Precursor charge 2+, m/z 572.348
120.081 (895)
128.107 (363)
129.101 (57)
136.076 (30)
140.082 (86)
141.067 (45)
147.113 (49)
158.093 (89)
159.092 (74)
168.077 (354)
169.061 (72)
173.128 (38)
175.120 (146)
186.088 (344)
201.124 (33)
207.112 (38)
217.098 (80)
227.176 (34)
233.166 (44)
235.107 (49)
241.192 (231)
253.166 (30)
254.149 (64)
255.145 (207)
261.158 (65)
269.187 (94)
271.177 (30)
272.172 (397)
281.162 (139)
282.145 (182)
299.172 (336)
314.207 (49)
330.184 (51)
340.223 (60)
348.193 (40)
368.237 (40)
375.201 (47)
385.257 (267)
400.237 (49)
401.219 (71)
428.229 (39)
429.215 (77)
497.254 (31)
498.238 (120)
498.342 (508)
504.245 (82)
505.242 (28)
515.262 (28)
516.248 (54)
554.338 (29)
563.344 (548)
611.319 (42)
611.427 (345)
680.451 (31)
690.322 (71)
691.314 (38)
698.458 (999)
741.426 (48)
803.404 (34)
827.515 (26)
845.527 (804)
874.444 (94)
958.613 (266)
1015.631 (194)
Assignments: Imm-F at 120.08, a2 at 158.09, b2-H2O at 168.08, b2-NH3 at 169.06, internal-SI-CO at 173.13, y1 at 175.12, b2 at 186.09, internal-SI at 201.12, internal-FS-CO at 207.11, internal-FS-H2O at 217.10, internal-IL at 227.18, internal-FS at 235.11, y2-NH3 at 255.15, a3 at 271.18, y2 at 272.17, b3-H2O at 281.16, b3-NH3 at 282.15, b3 at 299.17, internal-SIL at 314.21, internal-LFS-H2O at 330.18, internal-LFS at 348.19, y3 at 385.26, b4-H2O at 428.23, b4-NH3 at 429.22, y4 at 498.34, b5-H2O at 515.26, b5-NH3 at 516.25, p-H2O^2 at 563.34, y5 at 611.43, y6-H2O at 680.45, y6 at 698.46, b7-H2O at 741.43, y7-H2O at 827.52, y7 at 845.53, y8 at 958.61, y9 at 1015.63
Assignment: QGLFSILLPR (high, 99%)
Modifications: none | Calculated monoisotopic mass: 1142.6812 Da | Matched intensity: 79% | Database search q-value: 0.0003 | Organism: Bombyx mori | Neutral mass: 1142.681 Da | Order not fixed by the main ion series: none

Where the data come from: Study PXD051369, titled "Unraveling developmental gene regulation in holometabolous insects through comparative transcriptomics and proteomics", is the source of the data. The sample is from Bombyx mori. The sample: material: whole animal; time: pupa, day 3 post-pupation; stage: pupa. Proteins were proteolysed with trypsin. Spectra were recorded on Orbitrap Exploris 480 using HCD fragmentation.